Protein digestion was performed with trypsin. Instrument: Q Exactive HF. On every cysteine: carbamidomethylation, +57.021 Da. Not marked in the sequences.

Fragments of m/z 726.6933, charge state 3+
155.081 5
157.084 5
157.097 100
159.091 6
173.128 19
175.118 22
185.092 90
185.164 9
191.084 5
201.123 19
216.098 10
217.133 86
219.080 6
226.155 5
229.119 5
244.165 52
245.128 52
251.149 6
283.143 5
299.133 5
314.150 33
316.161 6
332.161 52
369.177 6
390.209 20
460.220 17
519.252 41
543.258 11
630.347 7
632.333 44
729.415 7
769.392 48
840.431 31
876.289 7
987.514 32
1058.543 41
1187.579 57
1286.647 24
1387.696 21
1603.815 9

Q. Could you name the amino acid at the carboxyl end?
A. It is arginine (R).

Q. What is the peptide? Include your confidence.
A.
1) SPFPFSQTVEAFAHLETNR, 99%

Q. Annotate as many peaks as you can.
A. 157.097 [a2], 173.128 [int(TV-CO)], 175.118 [y1], 185.092 [b2], 201.123 [int(TV)], 216.098 [int(SQ)], 217.133 [int(PF-CO)], 229.119 [int(VE)], 245.128 [int(PF)], 251.149 [int(HL)], 314.150 [b3-H2O], 332.161 [b3], 390.209 [y3], 460.220 [int(PFSQ)], 519.252 [y4], 632.333 [y5], 769.392 [y6], 840.431 [y7], 1058.543 [y9], 1187.579 [y10], 1286.647 [y11], 1387.696 [y12]

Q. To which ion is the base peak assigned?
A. Assignment for m/z 157.097: a2, i.e. the first 2 residues (SP), charge 1+, minus CO.

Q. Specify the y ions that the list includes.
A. y1, y3, y4, y5, y6, y7, y9, y10, y11 and y12.

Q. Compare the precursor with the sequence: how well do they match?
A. Since the calculated m/z is 726.6920, the error works out to +1.8 ppm.